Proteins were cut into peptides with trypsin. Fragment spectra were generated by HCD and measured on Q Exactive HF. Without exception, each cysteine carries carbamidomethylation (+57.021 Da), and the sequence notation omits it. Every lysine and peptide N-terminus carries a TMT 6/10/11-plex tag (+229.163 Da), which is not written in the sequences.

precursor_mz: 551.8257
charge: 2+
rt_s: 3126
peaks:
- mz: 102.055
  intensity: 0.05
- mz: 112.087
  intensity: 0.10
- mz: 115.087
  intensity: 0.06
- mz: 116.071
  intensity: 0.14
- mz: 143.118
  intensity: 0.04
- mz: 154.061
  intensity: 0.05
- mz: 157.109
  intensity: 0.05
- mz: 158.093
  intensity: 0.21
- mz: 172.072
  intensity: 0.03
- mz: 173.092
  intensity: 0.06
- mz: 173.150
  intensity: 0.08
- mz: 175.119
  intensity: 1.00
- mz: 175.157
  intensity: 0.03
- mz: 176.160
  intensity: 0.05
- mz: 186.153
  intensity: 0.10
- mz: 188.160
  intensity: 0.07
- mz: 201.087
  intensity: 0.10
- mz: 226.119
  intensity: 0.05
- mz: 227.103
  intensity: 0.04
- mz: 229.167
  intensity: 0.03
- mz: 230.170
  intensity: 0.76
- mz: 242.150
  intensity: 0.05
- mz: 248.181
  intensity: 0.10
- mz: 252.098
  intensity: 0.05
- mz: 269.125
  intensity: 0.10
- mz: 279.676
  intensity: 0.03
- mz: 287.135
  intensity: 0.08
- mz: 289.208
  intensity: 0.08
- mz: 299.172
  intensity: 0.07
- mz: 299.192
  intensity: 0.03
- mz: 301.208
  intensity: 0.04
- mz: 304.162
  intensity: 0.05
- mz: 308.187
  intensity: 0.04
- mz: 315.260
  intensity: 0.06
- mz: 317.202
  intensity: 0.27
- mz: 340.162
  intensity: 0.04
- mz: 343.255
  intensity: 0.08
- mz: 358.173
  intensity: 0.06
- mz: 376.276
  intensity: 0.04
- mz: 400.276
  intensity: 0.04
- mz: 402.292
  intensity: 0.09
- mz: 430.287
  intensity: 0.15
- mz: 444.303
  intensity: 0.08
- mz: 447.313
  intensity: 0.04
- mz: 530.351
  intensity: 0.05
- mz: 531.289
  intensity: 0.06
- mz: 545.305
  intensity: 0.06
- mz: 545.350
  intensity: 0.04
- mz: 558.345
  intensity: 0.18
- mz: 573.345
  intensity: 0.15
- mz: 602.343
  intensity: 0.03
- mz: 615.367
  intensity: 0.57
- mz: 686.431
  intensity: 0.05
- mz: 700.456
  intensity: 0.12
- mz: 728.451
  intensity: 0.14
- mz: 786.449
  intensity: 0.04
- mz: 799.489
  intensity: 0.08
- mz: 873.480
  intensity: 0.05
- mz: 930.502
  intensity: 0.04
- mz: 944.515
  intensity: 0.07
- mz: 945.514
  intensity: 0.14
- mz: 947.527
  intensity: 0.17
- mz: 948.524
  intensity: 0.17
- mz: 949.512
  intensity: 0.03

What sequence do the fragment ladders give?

Taking the precursor at m/z 551.8257 with its charge of 2+, we get a neutral mass of 1101.637 Da.

With water plus a proton (19.018) as the starting point, the y ladder from the C-terminus reads:
y1 175.119: +156.101 = R
y2 304.162: +129.043 = E
y ion 545.305: +241.143 = a gap, perhaps L/I + Q
y ion 786.449: +241.144 = a gap, perhaps L/I + Q
Mass difference, last y ion to MH+: 316.20 = S with the terminal +229.16

b ladder (N-terminus first), start = proton (1.007):
b1 317.202: +316.195 = S with the terminal +229.16
b2 430.287: +113.085 = L/I
b3 558.345: +128.058 = Q
b4 615.367: +57.022 = G
b5 728.451: +113.084 = L/I
b6 799.489: +71.038 = A
Between the last b ion and the whole peptide (MH+ - H2O): 285.14 = a gap, perhaps E + R, or V + W

Calculated mass 1101.635 Da; matched peptide SLQGIAER. The ladders do not distinguish L from I.

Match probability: 0.99
Fragment annotation: y1 = 175.119, y2 = 304.162, y5 = 545.305, y7 = 786.449, b1 = 317.202, b2 = 430.287, b3 = 558.345, b4 = 615.367, b5 = 728.451, b6 = 799.489, y1-H2O = 157.109, y1-NH3 = 158.093, y2-NH3 = 287.135, y3-NH3 = 358.173, a1 = 289.208, a2 = 402.292, a3 = 530.351, a5 = 700.456, internal AE-CO = 173.092, internal AE = 201.087, internal LQ = 242.150, internal LQG = 299.172, imm E = 102.055, imm R-NH3 = 112.087, tag ion = 230.170